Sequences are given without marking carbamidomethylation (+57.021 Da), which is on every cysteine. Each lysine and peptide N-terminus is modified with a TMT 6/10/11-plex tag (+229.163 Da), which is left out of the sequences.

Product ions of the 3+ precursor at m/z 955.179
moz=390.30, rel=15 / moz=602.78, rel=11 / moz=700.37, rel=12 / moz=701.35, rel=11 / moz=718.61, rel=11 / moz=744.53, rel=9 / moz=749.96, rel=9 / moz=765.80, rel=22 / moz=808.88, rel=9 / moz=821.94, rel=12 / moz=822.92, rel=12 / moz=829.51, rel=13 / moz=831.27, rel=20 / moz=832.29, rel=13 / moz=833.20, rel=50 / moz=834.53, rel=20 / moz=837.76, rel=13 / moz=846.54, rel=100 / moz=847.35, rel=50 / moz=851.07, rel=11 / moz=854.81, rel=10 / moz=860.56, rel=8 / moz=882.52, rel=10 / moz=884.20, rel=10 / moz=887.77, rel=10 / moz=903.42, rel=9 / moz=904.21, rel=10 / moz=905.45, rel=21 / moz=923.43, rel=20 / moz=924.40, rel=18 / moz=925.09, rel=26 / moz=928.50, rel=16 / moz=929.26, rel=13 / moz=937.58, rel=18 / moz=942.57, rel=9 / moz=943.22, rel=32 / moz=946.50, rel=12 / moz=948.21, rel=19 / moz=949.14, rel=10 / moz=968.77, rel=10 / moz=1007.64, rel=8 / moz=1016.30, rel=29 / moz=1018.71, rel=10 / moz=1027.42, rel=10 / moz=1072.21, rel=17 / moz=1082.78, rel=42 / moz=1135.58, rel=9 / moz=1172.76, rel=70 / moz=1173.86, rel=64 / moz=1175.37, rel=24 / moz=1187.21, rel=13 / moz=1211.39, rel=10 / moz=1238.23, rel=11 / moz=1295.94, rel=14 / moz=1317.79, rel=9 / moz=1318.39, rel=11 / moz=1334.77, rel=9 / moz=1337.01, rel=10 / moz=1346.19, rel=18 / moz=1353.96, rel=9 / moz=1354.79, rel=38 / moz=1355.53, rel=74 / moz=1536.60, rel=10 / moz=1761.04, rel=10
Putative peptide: CTGGIDDLCLKPFVEANAIGVR (99%)
Share of listed intensity explained: 44%
Bond coverage: 12 of 21
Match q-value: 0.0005
Taxon: Paratrimastix pyriformis
Measured neutral mass: 2862.515 Da
Cleavage: one end was not made by the enzyme
Residues the ladder does not order: G3-D6, L8-C9, P12-F13, A16-N17, A18-G20, V21-R22
What each peak is: 846.54 b11++; 1172.76 y11; 1173.86 y11 isotope; 833.20 b6; 1082.78 b15++; 1016.30 y16++; 1175.37 b17++; 765.80 y12++; 948.21 b7; 928.50 y9; 390.30 b1; 1295.94 b20++; 829.51 y8; 1187.21 y20++; 821.94 y13++; 700.37 y7; 949.14 b7 isotope; 968.77 b13++; 1334.77 b10

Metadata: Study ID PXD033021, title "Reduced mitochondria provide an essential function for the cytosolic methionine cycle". The sample comes from Paratrimastix pyriformis. Digest: trypsin. The spectra come from Orbitrap Fusion, and fragmentation was by CID. The fragment scans are low resolution (about ±0.5 m/z).